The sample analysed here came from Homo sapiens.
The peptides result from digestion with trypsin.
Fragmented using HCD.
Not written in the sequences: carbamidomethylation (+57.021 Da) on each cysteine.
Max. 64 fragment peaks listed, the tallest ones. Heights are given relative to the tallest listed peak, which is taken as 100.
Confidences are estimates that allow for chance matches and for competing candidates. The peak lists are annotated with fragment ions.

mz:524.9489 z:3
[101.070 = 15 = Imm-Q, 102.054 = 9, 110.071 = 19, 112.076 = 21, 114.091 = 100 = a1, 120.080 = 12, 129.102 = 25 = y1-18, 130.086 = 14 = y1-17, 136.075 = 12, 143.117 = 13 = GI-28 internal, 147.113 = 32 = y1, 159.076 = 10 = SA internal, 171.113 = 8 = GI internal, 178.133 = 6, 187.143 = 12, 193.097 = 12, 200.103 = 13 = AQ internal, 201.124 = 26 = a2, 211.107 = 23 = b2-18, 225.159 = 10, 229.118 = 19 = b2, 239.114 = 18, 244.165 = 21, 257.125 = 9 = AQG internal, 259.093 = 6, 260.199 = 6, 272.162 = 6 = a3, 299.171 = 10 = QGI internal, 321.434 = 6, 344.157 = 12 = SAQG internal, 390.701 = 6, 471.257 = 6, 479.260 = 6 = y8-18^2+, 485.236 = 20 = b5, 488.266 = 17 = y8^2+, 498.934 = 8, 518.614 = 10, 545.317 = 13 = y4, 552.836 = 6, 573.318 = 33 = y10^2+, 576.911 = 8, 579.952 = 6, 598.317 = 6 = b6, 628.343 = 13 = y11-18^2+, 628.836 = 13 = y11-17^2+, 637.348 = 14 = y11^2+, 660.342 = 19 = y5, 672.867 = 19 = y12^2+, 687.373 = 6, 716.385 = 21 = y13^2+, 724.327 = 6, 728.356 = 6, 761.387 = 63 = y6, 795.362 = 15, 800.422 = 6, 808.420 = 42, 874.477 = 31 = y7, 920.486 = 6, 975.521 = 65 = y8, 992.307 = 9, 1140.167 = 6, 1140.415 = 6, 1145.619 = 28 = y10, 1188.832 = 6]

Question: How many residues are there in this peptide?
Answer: The peptide is 14 residues long.

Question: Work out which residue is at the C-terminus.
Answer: Lysine, symbol K.

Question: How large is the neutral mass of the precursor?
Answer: The neutral mass is 1571.825 Da, from (m/z − 1.00728) × 3.

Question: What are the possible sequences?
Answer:
1. [+42.0106]-VSAQGITLTDNQRK: near certain, 99%